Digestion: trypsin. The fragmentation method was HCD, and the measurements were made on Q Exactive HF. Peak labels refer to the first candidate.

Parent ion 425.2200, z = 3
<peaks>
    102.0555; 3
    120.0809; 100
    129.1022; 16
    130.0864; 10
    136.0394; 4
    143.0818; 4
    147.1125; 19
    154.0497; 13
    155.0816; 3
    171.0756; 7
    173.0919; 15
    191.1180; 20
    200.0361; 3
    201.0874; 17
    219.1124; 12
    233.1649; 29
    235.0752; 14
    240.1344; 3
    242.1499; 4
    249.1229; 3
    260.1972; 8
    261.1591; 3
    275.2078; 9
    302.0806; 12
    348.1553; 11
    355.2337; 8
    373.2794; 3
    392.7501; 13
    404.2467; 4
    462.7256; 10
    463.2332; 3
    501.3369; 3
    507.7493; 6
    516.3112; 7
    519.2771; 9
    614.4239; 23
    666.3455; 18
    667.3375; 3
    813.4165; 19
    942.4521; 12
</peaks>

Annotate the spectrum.
E immonium = 102.0555, F immonium = 120.0809, y1-H2O = 129.1022, y1-NH3 = 130.0864, y1 = 147.1125, internal AE-CO = 173.0919, internal FA-CO = 191.1180, internal AE = 201.0874, internal FA = 219.1124, a2 = 233.1649, b2 = 261.1591, y2 = 275.2078, y3 = 404.2467, y7-H2O(2+) = 462.7256, y4 = 519.2771, y5 = 666.3455, y6 = 813.4165, y7 = 942.4521

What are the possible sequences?
LFAEFFDEKK
Estimated probability: 0.99
Lower-ranked matches: none found
Probable second peptide in the scan: SM[+15.9949]LQLLK/2 at m/z 424.75, with b2 = 235.0752, y2 = 260.1972, b3 = 348.1553, y3 = 373.2794, y4 = 501.3369, y5 = 614.4239